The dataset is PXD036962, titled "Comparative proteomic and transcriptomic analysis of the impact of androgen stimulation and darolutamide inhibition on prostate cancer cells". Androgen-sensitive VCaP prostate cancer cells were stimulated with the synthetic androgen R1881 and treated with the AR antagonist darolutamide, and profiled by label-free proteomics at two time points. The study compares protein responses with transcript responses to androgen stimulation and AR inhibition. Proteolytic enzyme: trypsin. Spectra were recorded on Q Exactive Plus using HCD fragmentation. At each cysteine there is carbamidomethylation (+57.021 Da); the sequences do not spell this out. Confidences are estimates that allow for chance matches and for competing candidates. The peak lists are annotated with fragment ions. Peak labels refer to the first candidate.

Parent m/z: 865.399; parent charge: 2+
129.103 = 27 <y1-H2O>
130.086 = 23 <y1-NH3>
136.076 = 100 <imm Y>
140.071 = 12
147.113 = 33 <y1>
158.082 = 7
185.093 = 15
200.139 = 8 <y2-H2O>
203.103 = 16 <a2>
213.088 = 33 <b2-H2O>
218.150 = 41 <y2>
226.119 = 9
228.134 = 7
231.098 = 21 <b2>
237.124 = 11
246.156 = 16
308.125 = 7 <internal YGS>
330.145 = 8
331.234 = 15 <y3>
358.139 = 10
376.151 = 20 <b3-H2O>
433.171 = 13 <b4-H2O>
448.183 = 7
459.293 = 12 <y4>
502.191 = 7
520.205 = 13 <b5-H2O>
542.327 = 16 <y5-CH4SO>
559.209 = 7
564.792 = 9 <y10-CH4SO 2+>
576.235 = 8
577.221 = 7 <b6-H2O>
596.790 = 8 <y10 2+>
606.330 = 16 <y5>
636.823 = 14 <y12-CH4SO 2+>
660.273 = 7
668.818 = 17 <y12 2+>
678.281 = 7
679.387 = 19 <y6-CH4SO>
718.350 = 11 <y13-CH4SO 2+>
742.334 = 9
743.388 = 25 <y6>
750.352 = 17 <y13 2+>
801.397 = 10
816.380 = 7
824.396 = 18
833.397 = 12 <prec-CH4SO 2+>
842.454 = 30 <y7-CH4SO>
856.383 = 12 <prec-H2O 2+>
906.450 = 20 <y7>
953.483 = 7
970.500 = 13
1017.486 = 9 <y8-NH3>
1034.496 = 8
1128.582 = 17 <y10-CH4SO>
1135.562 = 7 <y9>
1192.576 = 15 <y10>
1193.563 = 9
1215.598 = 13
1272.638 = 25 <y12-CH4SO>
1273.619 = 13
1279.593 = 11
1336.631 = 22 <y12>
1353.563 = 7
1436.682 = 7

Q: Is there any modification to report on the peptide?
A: Yes, the peptide carries oxidation on M11.

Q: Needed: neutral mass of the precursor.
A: Take the m/z, subtract 1.00728, multiply what remains by 2, and you get 1728.783 Da.

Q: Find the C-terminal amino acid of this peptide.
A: K = lysine.

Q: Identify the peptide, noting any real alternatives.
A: ETYGSGTQYHM(ox)QLAK (confidence 0.99)

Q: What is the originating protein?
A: Vacuolar protein-sorting-associated protein 36 (VPS36, Q86VN1), residues 233 to 247.